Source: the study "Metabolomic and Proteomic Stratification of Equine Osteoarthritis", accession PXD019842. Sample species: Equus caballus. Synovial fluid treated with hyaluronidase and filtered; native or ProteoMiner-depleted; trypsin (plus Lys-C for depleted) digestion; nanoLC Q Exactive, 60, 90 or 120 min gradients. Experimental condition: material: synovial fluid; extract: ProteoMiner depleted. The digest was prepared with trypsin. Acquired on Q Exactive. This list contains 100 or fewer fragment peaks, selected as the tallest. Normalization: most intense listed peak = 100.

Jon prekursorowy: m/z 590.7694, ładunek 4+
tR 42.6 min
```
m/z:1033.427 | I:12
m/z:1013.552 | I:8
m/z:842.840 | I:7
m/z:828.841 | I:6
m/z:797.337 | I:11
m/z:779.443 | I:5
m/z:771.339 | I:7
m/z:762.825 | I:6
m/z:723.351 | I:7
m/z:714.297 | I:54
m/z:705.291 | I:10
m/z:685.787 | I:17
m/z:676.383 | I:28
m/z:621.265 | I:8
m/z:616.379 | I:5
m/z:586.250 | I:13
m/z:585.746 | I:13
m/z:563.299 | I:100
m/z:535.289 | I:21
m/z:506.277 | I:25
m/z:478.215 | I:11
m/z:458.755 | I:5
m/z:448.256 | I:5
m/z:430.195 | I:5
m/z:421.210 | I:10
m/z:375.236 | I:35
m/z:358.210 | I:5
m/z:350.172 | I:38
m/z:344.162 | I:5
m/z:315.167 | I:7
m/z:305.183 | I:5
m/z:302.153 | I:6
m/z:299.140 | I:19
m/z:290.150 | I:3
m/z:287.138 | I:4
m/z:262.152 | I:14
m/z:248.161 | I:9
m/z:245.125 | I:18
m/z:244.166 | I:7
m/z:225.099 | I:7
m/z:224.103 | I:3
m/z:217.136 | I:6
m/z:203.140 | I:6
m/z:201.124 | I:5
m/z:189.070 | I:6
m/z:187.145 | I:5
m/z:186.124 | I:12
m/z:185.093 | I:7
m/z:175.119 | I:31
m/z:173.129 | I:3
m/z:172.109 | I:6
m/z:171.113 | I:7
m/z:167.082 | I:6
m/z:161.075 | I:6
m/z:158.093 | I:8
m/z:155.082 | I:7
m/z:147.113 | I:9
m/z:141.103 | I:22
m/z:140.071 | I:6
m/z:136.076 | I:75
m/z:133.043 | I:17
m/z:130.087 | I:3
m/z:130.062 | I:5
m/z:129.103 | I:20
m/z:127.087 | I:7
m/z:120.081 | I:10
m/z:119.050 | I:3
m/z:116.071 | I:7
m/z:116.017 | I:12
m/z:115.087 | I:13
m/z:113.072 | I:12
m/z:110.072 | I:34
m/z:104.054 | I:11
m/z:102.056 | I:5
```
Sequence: (cam)-KEDSC(cam)QLDHAEGPC(cam)LGMISR
Confidence in the match: 70%
Could also be: KE(cam)DSC(cam)QLDHAEGPC(cam)LGMISR (confidence 15%)
The peaks do not settle the modification site.
From protein: Protein AMBP (AMBP, A0A5F5PEG5)
Position in protein: 227-246
Organism: Equus caballus
Measured neutral mass: 2359.048 Da
Fragment annotation (best match): 175.119 (y1) | 262.152 (y2) | 375.236 (y3) | 506.277 (y4) | 563.299 (y5) | 676.383 (y6) | 186.124 (b1) | 315.167 (b2) | 430.195 (b3) | 1033.427 (b8) | 585.746 (b9++) | 621.265 (b10++) | 685.787 (b11++) | 714.297 (b12++) | 762.825 (b13++) | 842.840 (b14++) | 158.093 (y1-NH3) | 245.125 (y2-NH3) | 358.210 (y3-NH3) | 705.291 (b12-H2O++) | 127.087 (internal GP-CO) | 155.082 (internal GP) | 161.075 (internal GM-CO) | 171.113 (internal LG) | 173.129 (internal IS-CO) | 189.070 (internal GM) | 201.124 (internal IS) | 302.153 (internal LGM) | 102.056 (Imm-E) | 104.054 (Imm-M) | 110.072 (Imm-H) | 133.043 (Imm-C(cam)) | 586.250 (b9++ M+1)